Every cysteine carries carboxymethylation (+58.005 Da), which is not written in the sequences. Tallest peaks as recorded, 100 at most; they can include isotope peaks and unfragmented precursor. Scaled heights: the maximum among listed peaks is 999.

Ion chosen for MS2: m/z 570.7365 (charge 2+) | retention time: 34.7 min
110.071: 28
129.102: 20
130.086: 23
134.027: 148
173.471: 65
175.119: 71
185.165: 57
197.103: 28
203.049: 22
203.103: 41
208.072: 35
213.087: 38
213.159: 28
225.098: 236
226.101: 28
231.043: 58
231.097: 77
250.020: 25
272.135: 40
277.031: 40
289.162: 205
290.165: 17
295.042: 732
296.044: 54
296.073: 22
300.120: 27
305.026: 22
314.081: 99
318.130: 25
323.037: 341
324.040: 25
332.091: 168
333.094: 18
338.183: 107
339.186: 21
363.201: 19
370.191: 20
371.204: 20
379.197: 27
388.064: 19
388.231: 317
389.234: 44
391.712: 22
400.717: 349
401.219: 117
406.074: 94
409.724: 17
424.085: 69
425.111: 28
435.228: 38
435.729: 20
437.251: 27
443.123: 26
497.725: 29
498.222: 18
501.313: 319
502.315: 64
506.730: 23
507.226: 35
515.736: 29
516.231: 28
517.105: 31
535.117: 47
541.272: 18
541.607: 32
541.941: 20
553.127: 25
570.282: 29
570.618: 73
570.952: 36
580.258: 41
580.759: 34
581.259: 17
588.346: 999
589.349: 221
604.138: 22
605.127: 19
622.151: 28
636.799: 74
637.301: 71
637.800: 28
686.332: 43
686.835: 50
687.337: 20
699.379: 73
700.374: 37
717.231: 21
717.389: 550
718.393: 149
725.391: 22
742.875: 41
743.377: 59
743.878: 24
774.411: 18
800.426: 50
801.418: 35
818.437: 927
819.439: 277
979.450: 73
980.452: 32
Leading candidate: CCTESLVNR
Posterior probability: 0.99
Modifications: only the fixed ones; Calculated mass: 1139.4587 Da; Precursor error: -0.2 ppm; Bonds covered: 8 of 8; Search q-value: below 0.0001; Precursor neutral mass: 1139.458 Da; Order taken from the database: none
Assigned peaks: 175.119 is y1, 289.162 is y2, 388.231 is y3, 501.313 is y4, 588.346 is y5, 717.389 is y6, 818.437 is y7, 409.724 is y7(2+), 979.450 is y8, 323.037 is b2, 424.085 is b3, 553.127 is b4, 272.135 is y2-17, 371.204 is y3-17, 699.379 is y6-18, 800.426 is y7-18, 400.717 is y7-18(2+), 305.026 is b2-18, 406.074 is b3-18, 535.117 is b4-18, 622.151 is b5-18, 134.027 is a1, 295.042 is a2, 185.165 is int. LV-28, 203.103 is int. TE-28, 213.087 is int. TE-18, 213.159 is int. LV, 231.097 is int. TE, 300.120 is int. TES-18, 318.130 is int. TES, 290.165 is y2 isotope, 296.044 is a2 isotope, 324.040 is b2 isotope, 389.234 is y3 isotope, 401.219 is y7-18(2+) isotope, 502.315 is y4 isotope, 589.349 is y5 isotope, 718.393 is y6 isotope, 819.439 is y7 isotope, 980.452 is y8 isotope

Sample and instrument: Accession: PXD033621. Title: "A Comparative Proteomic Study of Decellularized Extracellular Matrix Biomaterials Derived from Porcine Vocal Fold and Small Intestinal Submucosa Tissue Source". Sampled organism(s): Sus scrofa. Sample details: material: vocal fold; treatment: native (not decellularized). The sample was digested using trypsin. MS used: Orbitrap Fusion.